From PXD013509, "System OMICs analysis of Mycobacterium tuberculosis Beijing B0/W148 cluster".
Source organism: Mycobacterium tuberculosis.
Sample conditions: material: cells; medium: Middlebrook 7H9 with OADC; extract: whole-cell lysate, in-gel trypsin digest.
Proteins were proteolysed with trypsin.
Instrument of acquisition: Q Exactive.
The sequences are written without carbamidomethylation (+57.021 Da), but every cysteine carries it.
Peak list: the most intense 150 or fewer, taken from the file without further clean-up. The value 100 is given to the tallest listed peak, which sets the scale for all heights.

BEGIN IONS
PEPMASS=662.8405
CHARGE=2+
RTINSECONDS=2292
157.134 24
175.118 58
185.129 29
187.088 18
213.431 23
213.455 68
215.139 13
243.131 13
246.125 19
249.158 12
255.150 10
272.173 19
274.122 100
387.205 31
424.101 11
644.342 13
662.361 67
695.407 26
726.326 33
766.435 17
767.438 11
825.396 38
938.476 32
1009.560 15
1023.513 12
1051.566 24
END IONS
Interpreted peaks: 175.118 = y1, 246.125 = a2, 274.122 = b2, 387.205 = b3, 726.326 = y7, 825.396 = y8, 938.476 = y9, 1051.566 = y10
Plausible peptides:
1. SWLLVNGAHGDR: 0.90
Mods: none
Calculated mass: 1323.6684 Da
Intensity explained: 46%
Bond coverage: 5 of 11
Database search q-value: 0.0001
Residues whose order the peaks leave open: S1-W2, N6-D11